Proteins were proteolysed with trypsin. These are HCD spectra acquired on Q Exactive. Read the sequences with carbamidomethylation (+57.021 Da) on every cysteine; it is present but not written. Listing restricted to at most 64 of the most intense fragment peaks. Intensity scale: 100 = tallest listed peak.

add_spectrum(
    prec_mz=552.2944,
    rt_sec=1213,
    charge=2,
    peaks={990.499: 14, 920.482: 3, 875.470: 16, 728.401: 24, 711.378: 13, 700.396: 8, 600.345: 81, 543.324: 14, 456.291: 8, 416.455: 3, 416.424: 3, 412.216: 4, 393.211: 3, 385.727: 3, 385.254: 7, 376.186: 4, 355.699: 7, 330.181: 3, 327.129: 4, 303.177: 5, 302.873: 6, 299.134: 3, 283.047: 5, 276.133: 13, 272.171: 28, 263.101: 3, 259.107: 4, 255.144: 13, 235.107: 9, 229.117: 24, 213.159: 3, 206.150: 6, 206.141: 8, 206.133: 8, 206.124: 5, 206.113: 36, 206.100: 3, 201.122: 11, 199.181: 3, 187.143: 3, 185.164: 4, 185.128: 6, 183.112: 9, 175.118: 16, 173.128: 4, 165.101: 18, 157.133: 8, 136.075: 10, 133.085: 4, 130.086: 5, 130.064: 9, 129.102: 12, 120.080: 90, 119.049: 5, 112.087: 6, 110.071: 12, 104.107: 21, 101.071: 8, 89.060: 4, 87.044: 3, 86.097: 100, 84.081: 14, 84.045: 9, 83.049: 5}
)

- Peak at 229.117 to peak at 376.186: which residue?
  The step is 147.069; phenylalanine (F) has residue mass 147.068 and matches it.

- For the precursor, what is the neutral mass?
  The m/z less the proton mass (1.00728), all multiplied by 2, is 1102.574 Da.

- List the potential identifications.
  LDFQGSAIPR (confident, 99%)

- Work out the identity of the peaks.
  - 175.118: y1
- 272.171: y2
- 385.254: y3
- 456.291: y4
- 543.324: y5
- 600.345: y6
- 728.401: y7
- 875.470: y8
- 990.499: y9
- 229.117: b2
- 376.186: b3
- 255.144: y2-NH3
- 711.378: y7-NH3
- 355.699: y7-H2O++
- 201.122: a2
- 157.133: int. AI-CO
- 185.128: int. AI
- 235.107: int. DF-CO
- 263.101: int. DF
- 276.133: int. FQ
- 84.045: imm(Q-NH3)
- 86.097: imm(L/I)
- 101.071: imm(Q)
- 112.087: imm(R-NH3)
- 120.080: imm(F)

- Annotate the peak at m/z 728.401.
  The identity of the m/z 728.401 peak is y7: the last 7 residues (QGSAIPR), charge 1+.